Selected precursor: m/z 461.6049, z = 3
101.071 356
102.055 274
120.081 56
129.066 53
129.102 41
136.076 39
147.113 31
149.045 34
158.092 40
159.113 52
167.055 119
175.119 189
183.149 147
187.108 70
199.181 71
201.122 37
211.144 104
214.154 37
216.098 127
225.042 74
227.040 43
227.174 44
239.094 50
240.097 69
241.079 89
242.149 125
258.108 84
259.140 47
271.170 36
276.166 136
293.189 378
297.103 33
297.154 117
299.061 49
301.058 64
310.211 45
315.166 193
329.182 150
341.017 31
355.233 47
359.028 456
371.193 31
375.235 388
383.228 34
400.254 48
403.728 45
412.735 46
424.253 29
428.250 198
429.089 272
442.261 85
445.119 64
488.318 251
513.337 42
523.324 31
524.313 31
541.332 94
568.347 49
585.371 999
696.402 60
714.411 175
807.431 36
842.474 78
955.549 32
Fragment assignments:
| m/z | ion |
|---|---|
| 585.371 | y5 |
| 375.235 | y3 |
| 293.189 | y5++ |
| 101.071 | Imm-Q |
| 102.055 | Imm-E |
| 488.318 | y4 |
| 428.250 | b4 |
| 315.166 | b3 |
| 175.119 | y1 |
| 714.411 | y6 |
| 329.182 | internal-SQL |
| 183.149 | internal-PL-CO |
| 276.166 | y2 |
| 216.098 | internal-SQ |
| 242.149 | internal-QL |
| 297.154 | b3-H2O |
| 211.144 | internal-PL |
| 541.332 | b5 |
| 258.108 | internal-QE |
| 842.474 | y7 |
| 199.181 | internal-LL-CO |
| 187.108 | b2 |
| 240.097 | internal-QE-H2O |
| 696.402 | y6-H2O |
| 159.113 | a2 |
| 568.347 | y5-NH3 |
| 400.254 | a4 |
| 355.233 | internal-QLL |
| 259.140 | y2-NH3 |
| 412.735 | y7-H2O++ |
| 310.211 | internal-PLV |
| 227.174 | internal-LL |
| 513.337 | a5 |
| 158.092 | y1-NH3 |
| 201.122 | internal-VT |
| 214.154 | internal-QL-CO |
| 955.549 | y8 |
| 371.193 | internal-LQE |
| 523.324 | b5-H2O |
Likeliest peptide: VSQLLQEPLVTR
Probability correct: 99%
PTMs: none | Elemental formula: C61H107N17O19 | Precursor mass error: -0.0 ppm | Share of listed intensity explained: 74% | Backbone bonds with an ion: 10 of 11 | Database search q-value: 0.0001 | Protein: Ferredoxin--nitrite reductase, chloroplastic (Mp_3g24720, A0AAF6B4F9) | Species: Marchantia polymorpha | Measured neutral mass: 1381.793 Da | Residues whose order the peaks leave open: V1-S2

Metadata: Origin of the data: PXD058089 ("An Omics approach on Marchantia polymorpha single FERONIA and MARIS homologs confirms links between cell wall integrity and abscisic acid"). The specimen is from Marchantia polymorpha. Protein cleavage by trypsin. Data were collected with HCD fragmentation on Q Exactive Plus.